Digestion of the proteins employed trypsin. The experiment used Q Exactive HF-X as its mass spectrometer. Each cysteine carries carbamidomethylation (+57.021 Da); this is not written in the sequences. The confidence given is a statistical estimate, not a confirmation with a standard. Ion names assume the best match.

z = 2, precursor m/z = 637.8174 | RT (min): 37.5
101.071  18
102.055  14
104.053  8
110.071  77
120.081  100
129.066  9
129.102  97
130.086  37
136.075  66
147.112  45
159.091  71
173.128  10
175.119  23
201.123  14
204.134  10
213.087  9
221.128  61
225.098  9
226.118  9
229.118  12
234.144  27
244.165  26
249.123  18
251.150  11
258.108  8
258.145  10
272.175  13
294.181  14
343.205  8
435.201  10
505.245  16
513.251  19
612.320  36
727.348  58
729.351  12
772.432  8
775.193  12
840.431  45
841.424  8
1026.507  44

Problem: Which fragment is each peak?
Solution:
mz,ion
175.12,y1
513.25,y4
612.32,y5
727.35,y6
840.43,y7
1026.51,y8
249.12,b2
435.20,b3
505.25,y8-NH3^2
221.13,a2
201.12,LD-CO internal
225.10,SH internal
229.12,LD internal
110.07,immonium H
120.08,immonium F
159.09,immonium W

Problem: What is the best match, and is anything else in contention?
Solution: TFWLDVSHNR (prob. 99%)

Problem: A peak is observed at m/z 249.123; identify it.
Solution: The peak at m/z 249.123 is assigned to b2, which represents the first 2 residues (TF), charge 1+.

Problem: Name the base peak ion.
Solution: m/z 120.081 is labelled immonium F, which refers to the immonium ion of phenylalanine.

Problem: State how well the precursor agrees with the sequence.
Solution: Using the theoretical m/z of 637.8175, one obtains an error of -0.1 ppm.

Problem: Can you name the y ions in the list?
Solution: y1, y4, y5, y6, y7 and y8.